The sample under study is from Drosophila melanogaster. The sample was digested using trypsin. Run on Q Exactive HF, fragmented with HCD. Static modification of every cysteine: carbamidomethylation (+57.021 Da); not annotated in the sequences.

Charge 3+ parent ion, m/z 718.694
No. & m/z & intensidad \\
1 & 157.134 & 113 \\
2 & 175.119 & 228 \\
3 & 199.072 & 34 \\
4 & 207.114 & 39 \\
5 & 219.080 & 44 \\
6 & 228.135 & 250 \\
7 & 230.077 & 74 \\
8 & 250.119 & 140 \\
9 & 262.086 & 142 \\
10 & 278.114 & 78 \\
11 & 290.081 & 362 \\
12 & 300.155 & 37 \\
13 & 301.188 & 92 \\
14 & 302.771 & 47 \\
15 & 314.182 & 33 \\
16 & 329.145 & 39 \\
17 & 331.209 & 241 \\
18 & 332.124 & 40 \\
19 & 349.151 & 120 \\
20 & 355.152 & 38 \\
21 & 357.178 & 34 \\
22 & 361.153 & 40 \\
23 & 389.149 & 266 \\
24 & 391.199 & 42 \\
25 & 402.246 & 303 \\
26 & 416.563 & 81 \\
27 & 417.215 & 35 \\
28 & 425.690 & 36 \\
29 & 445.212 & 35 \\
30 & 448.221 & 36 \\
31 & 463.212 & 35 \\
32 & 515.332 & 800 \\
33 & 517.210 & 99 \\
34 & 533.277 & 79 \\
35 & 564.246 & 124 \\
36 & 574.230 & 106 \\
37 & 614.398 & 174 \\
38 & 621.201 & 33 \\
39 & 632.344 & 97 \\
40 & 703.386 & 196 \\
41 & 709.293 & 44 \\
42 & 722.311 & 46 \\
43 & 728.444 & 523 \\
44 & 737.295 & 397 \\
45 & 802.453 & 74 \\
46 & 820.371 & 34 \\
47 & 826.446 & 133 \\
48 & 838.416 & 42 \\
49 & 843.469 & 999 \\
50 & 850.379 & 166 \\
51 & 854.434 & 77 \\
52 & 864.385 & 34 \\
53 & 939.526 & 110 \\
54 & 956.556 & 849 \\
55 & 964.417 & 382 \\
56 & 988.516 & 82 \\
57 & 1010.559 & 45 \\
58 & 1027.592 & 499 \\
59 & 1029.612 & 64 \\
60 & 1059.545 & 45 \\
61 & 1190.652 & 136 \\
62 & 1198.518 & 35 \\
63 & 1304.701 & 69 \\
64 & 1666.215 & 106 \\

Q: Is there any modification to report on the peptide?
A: No reportable modification.

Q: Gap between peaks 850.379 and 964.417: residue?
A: Measured gap 114.038 versus residue mass 114.043: a match to asparagine (N).

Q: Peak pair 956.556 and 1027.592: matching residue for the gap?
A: Difference 71.036, in line with alanine (A) (residue mass 71.037).

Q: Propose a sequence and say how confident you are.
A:
  CEVQGYINYAIDNVLAGVR, probability 0.99

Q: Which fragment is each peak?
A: 843.469 y8; 956.556 y9; 515.332 y5; 728.444 y7; 1027.592 y10; 737.295 b6; 964.417 b8; 290.081 b2; 402.246 y4; 389.149 b3; 228.135 int. VQ; 331.209 y3; 175.119 y1; 614.398 y6; 850.379 b7; 262.086 a2; 250.119 int. NY-CO; 1190.652 y11; 826.446 y8-NH3; 349.151 int. QGY; 939.526 y9-NH3; 574.230 b5; 517.210 b4; 988.516 y18-H2O++; 278.114 int. NY; 230.077 int. DN; 1304.701 y12; 1010.559 y10-NH3; 391.199 int. YIN; 361.153 a3; 329.145 int. DNV; 300.155 int. AID; 448.221 int. VQGY; 1198.518 b10; 357.178 int. EVQ; 314.182 y3-NH3

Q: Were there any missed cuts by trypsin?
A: Count: 0.

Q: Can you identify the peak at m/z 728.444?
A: The signal at m/z 728.444 is annotated y7: the last 7 residues (NVLAGVR), charge 1+.

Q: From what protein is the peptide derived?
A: Glycogen debranching enzyme (CG9485-RB, C7LAB1), residues 515 to 533 (shared; other genes: 3).

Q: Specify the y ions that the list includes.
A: y1, y3, y4, y5, y6, y7, y8, y9, y10, y11 and y12.